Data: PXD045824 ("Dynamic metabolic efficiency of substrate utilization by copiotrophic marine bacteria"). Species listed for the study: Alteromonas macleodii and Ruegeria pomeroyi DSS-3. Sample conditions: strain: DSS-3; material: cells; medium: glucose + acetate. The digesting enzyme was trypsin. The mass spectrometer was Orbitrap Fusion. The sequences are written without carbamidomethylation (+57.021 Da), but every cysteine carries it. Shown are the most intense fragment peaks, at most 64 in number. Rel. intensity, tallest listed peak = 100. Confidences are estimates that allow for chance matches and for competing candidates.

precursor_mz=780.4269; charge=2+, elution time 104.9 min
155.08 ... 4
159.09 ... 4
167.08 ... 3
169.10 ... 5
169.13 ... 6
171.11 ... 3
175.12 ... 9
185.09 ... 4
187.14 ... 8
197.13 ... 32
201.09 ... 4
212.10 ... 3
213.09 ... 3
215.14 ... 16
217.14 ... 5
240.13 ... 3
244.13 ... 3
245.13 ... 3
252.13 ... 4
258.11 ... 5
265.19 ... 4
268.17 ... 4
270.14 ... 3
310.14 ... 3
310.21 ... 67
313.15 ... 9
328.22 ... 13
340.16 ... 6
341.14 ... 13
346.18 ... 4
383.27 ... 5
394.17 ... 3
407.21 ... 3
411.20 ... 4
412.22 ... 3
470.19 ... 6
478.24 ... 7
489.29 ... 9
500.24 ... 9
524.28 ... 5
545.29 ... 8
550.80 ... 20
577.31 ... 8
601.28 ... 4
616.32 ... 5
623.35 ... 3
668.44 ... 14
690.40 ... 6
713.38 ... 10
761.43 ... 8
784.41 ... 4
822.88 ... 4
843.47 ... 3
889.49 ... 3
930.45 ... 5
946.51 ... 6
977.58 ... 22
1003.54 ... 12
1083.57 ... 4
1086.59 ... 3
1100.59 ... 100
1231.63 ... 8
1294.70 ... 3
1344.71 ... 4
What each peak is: 175.12 [y1]; 407.21 [y3]; 478.24 [y4]; 577.31 [y5]; 690.40 [y6]; 761.43 [y7]; 889.49 [y8]; 946.51 [y9]; 1003.54 [y10]; 1100.59 [y11]; 550.80 [y11²⁺]; 1231.63 [y12]; 616.32 [y12²⁺]; 1344.71 [y13]; 215.14 [b2]; 328.22 [b3]; 1083.57 [y11-NH3]; 197.13 [b2-H2O]; 310.21 [b3-H2O]; 187.14 [a2]; 155.08 [int. PG]; 171.11 [int. VA]; 212.10 [int. PGG]; 217.14 [int. LM-CO]; 245.13 [int. LM]; 340.16 [int. PGGQ]; 346.18 [int. TLM]; 411.20 [int. PGGQA]; 524.28 [int. PGGQAL]
Peptide matches:
1. ITLMPGGQALVATMR with an M+1 precursor, 90%
Monoisotopic mass: 1557.8371 Da
Matched intensity: 65%
Backbone bonds with an ion: 12 of 14
Precursor neutral mass: 1558.839 Da (M+1 peak)
Residues the ladder does not order: I1-T2, T13-M14